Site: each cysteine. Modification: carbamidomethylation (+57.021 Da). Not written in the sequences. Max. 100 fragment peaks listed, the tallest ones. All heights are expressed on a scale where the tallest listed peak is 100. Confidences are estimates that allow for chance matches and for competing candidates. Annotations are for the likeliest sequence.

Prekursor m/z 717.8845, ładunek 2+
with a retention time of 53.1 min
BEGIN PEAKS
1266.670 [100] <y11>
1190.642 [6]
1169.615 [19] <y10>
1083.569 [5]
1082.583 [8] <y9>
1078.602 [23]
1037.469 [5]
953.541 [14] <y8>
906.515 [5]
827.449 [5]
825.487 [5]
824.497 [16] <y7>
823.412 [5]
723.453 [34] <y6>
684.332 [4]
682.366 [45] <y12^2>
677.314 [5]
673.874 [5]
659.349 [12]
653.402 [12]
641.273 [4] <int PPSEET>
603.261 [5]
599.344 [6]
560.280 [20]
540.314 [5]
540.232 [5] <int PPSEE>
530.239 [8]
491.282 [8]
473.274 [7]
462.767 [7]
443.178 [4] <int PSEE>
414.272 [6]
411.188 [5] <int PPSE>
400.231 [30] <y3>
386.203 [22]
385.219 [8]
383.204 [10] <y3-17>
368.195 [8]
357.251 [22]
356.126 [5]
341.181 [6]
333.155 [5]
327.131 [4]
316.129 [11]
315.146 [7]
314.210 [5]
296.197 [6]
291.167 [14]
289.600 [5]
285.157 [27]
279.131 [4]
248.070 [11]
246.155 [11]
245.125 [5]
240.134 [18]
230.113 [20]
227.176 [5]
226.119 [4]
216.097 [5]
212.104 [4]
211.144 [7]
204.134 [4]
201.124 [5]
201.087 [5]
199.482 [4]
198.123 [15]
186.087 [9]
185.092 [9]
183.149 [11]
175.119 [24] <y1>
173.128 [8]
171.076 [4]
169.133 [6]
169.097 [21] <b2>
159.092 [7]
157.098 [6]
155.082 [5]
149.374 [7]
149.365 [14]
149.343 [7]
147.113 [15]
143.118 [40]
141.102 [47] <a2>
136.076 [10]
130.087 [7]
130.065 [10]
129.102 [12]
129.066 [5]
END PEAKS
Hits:
* APPSEETPLIPQR (near certain)
PTMs: none; Error: +2.1 ppm; Protein: Tyrosine-protein kinase JAK3 (JAK3, P52333); Protein positions: 2-14; Observed mass: 1433.754 Da; Stretches of unproven order: P8-I10, P11-Q12

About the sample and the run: The sample was sourced from Homo sapiens. Cleaved with trypsin. Instrument: Orbitrap Fusion Lumos, HCD.